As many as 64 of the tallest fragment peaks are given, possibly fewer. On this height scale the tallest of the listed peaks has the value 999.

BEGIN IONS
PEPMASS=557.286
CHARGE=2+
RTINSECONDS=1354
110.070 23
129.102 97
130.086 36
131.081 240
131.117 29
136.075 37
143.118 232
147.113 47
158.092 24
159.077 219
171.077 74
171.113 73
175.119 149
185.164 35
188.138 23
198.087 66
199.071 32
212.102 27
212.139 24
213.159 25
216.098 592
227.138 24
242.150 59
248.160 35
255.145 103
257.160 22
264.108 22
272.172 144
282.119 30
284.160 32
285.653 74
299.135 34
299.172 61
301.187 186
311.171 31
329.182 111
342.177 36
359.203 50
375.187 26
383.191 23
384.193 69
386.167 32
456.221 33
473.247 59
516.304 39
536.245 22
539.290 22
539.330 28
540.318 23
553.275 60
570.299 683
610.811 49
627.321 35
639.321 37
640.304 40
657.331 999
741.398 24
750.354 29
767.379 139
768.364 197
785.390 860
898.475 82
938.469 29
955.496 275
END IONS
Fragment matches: a2 131.08, internal GL-CO 143.12, y1-NH3 158.09, b2 159.08, internal GL 171.11, y1 175.12, b3-H2O 198.09, internal PN 212.10, b3 216.10, internal LQ 242.15, y2-NH3 255.15, y2 272.17, y5++ 285.65, internal SPN 299.14, internal GLQ 299.17, a4 301.19, b4-H2O 311.17, b4 329.18, y3-NH3 342.18, y3 359.20, y7-H2O++ 384.19, internal SPNS 386.17, y4-NH3 456.22, y4 473.25, y5-NH3 553.28, y5 570.30, y6-H2O 639.32, y6-NH3 640.30, y6 657.33, y7-H2O 767.38, y7-NH3 768.36, y7 785.39, y8 898.48, y9-NH3 938.47, y9 955.50
Best candidate: SAGLQSPNSPR
Reliability: 99%
Runners-up: -
PTMs: none
Elemental formula: C45H76N16O17
Theoretical neutral mass: 1112.5574 Da
Explained intensity: 86%
Bonds covered: 9 of 10

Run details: This one is from Homo sapiens. The protease used was trypsin. Peptide fragmentation: HCD.